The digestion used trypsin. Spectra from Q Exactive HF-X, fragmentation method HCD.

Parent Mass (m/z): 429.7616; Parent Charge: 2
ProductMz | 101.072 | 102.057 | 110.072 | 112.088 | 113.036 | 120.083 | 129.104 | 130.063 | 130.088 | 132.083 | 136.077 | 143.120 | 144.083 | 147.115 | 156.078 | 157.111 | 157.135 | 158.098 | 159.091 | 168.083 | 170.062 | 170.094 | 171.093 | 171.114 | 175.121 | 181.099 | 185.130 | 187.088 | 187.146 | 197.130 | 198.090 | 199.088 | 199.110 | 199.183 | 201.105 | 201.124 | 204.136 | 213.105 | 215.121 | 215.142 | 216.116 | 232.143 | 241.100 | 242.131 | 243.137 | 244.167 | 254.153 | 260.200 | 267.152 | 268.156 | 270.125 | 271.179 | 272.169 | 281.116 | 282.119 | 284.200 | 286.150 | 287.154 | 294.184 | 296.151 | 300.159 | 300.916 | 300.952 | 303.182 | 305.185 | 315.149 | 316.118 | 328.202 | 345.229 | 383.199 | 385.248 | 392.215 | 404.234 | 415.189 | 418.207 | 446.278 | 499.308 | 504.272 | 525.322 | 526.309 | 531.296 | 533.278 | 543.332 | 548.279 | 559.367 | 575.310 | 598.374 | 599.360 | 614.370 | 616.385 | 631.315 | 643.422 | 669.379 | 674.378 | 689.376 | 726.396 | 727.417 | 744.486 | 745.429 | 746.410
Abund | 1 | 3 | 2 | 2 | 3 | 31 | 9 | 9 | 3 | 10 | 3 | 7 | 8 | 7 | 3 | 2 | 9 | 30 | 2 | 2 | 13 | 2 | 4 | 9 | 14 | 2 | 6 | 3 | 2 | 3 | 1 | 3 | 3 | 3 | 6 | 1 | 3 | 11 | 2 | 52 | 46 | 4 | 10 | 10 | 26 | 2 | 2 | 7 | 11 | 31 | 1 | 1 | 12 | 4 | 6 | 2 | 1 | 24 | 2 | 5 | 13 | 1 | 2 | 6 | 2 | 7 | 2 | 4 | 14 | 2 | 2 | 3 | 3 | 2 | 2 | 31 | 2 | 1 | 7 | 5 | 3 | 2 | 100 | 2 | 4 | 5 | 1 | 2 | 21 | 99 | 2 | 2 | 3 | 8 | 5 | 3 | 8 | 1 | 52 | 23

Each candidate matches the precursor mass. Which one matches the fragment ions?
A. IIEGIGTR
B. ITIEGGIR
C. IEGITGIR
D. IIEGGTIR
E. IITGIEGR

C, which is IEGITGIR.

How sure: firm
Interpreted peaks: 175.121 y1; 345.229 y3; 446.278 y4; 559.367 y5; 616.385 y6; 745.429 y7; 243.137 b2; 300.159 b3; 157.111 y1-H2O; 271.179 y2-NH3; 328.202 y3-NH3; 598.374 y6-H2O; 599.360 y6-NH3; 727.417 y7-H2O; 215.142 a2; 385.248 int ITGI; 102.057 imm E; 112.088 imm R-NH3